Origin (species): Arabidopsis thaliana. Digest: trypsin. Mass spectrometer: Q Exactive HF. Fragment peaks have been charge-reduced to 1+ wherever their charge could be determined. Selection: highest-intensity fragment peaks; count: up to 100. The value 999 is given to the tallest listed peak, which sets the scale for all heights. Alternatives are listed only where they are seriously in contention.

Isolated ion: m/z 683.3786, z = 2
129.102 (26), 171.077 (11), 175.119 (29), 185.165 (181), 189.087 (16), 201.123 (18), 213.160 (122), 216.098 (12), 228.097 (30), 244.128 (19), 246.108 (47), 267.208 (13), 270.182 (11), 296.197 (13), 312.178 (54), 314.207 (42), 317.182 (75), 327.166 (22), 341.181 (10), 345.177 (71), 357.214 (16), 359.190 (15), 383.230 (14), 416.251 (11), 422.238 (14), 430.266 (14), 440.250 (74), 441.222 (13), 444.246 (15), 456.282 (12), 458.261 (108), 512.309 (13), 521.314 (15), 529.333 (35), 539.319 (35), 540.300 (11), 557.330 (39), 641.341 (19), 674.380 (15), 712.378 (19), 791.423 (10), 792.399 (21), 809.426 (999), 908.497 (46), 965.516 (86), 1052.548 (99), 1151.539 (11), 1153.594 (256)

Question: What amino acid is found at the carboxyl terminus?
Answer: That is arginine (R).

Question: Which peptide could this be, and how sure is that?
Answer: LVTSGVPATVEHR
How sure: 99%

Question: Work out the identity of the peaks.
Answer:
- y7, 809.426
- y11, 1153.594
- a2, 185.165
- b2, 213.160
- b5, 458.261
- y10, 1052.548
- y9, 965.516
- b5-H2O, 440.250
- internal-VTSG, 345.177
- y2, 312.178
- internal-TSG, 246.108
- y8, 908.497
- b3, 314.207
- b6, 557.330
- b6-H2O, 539.319
- a6, 529.333
- internal-TSG-H2O, 228.097
- y1, 175.119
- y7-NH3, 792.399
- y5, 641.341
- internal-SGV, 244.128
- y6, 712.378
- internal-VT, 201.123
- internal-TS, 189.087
- b4-H2O, 383.230
- a5, 430.266
- b3-H2O, 296.197
- y3, 441.222
- internal-TS-H2O, 171.077
- internal-SGVP, 341.181
- y7-H2O, 791.423

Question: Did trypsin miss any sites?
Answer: No missed cleavages.

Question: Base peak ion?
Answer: That's y7 at m/z 809.426, in other words the last 7 residues (PATVEHR), charge 1+.

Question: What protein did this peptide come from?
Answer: Vacuolar protein sorting-associated protein 28 homolog 1 (VPS28-1, O65421), residues 88 to 100 (not unique: other genes encoding it, 1).

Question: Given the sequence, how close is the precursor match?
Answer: Expected m/z 683.3779; deviation +1.0 ppm.